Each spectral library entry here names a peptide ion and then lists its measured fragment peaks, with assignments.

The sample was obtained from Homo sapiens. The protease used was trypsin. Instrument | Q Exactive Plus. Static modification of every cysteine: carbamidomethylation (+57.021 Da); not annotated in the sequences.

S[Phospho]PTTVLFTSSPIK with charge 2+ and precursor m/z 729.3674
120.081	24	imm(F)
130.073	25	?
136.064	90	?
145.478	11	?
147.113	24	y1+
152.057	98	?
155.082	14	?
159.091	13	?
167.081	44	b2-H3PO4+
174.796	12	?
175.119	14	?
185.107	38	?
213.087	16	?
221.682	10	?
224.103	23	?
230.077	14	?
230.813	11	?
232.766	12	?
247.105	15	?
265.058	13	b2+
268.128	14	b3-H3PO4+
268.220	12	?
351.165	23	?
357.250	65	y3+
487.263	27	?
584.278	22	?
632.362	22	y6+
653.336	77	?
680.382	91	precursor-H3PO4++
779.431	72	y7+
792.633	18	?
892.511	100	y8+
991.576	25	y9+
1092.626	26	y10+
Chance of being right: 99%

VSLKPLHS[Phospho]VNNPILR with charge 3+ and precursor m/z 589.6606
120.081	6	?
129.102	92	?
136.062	87	?
143.118	9	?
146.421	6	?
152.056	100	?
159.112	14	a2+
171.112	7	?
173.129	14	int. SL-CO
175.119	43	y1+
183.149	7	?
187.107	8	b2+
201.123	11	int. SL
223.143	8	?
249.672	7	y4++
272.171	8	?
288.201	7	y2+
312.048	35	?
355.193	10	?
360.705	8	?
407.698	7	?
414.252	8	?
422.754	13	b8-H3PO4++
472.290	7	b9-H3PO4++
476.289	7	?
492.126	14	?
498.340	49	y4+
507.779	8	?
516.291	99	y9-H3PO4++
522.108	8	?
523.975	13	?
531.783	9	?
556.999	14	precursor-H3PO4+++
557.661	11	?
565.278	9	y9++
572.829	10	y10-H3PO4++
612.383	16	y5+
612.846	13	?
621.361	93	y11-H3PO4++
670.349	22	y11++
685.402	44	y12-H3PO4++
688.359	12	?
726.425	43	y6+
785.463	19	y14-H3PO4++
894.513	48	y8-H3PO4+
Chance of being right: 99%

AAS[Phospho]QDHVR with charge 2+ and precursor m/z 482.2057
129.102	5	?
143.081	6	b2+
145.061	1	?
158.092	1	y1-NH3+
175.119	16	y1+
182.092	3	?
206.127	1	?
212.103	15	b3-H3PO4+
229.130	3	?
272.172	16	?
274.187	4	y2+
301.162	3	?
313.115	3	?
319.158	5	y5-NH3++
344.660	4	?
353.668	12	?
362.180	100	y6-H3PO4++
367.668	4	?
376.177	14	?
383.866	3	?
389.186	3	?
397.699	27	y7-H3PO4++
411.247	19	y3+
411.698	5	?
415.695	2	?
424.704	9	?
425.248	6	?
433.217	28	precursor-H3PO4++
433.758	29	?
442.756	4	?
526.272	10	y4+
595.333	7	?
607.802	4	?
654.333	18	y5+
723.354	16	y6-H3PO4+
794.397	3	y7-H3PO4+
Chance of being right: 99%

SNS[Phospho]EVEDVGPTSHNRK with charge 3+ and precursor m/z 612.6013
129.102	33	y1-H2O+
136.063	35	?
157.073	13	?
167.081	10	?
168.494	4	?
171.089	12	?
175.119	7	?
185.055	20	b2-NH3+
187.108	18	?
199.071	7	?
202.082	26	b2+
203.158	4	?
229.116	5	int. EV
236.067	5	?
245.075	6	int. ED
254.077	22	?
271.104	11	b3-H3PO4+
296.651	5	?
298.139	18	?
330.058	5	?
344.144	8	int. VED
355.124	6	?
356.069	6	?
383.118	23	?
400.145	10	b4-H3PO4+
418.188	15	?
420.228	33	y7++
439.732	9	y8-H2O++
448.737	84	y8++
471.222	19	?
477.237	6	?
482.190	7	?
498.272	100	y9++
499.211	9	b5-H3PO4+
504.869	4	?
512.918	7	?
514.731	6	?
516.286	10	?
523.236	14	?
527.243	5	?
531.265	30	?
536.263	7	?
541.242	7	?
547.270	6	y10-NH3++
550.937	5	?
552.190	8	?
555.785	56	y10++
562.776	8	?
563.269	38	?
568.263	8	?
568.589	6	?
574.268	8	?
620.306	82	y11++
621.211	10	?
641.347	12	y5+
669.840	63	y12++
725.359	11	?
742.395	11	y6+
768.871	45	y14-H3PO4++
835.377	19	?
839.449	45	y7+
896.468	60	y8+
Chance of being right: 99%